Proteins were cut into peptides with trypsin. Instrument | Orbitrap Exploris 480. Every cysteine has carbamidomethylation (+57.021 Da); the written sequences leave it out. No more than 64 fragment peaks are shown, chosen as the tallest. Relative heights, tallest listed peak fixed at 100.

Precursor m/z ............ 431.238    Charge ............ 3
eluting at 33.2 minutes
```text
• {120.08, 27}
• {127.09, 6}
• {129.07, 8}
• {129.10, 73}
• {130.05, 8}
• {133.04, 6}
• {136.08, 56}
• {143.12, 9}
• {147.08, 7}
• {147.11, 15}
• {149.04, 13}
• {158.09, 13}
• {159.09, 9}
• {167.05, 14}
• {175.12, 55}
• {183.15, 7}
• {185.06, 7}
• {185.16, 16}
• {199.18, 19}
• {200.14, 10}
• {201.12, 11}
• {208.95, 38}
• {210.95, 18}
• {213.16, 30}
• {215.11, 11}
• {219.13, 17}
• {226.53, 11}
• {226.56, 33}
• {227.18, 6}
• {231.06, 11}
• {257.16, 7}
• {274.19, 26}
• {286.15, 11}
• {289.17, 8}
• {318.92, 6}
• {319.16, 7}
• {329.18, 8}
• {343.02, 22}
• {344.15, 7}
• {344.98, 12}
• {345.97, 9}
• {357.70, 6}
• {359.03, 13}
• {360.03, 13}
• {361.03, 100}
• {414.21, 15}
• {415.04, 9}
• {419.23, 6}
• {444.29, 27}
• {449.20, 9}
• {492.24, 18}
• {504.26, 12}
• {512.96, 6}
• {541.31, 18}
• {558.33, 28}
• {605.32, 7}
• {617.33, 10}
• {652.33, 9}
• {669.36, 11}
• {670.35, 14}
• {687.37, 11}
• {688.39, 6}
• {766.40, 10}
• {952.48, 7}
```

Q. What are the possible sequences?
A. AKEYIENGLVR (prob. 0.99)

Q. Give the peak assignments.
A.
y1 +R 175.12
y2 +V 274.19
y4 +GL 444.29
y5 +N 558.33
y6 +E 687.37
b2 +AK 200.14
b3 +E 329.18
b4 +Y 492.24
b5 +I 605.32
y1-17 158.09
y2-17 257.16
y6-18 669.36
y6-17 670.35
imm(Y) 136.08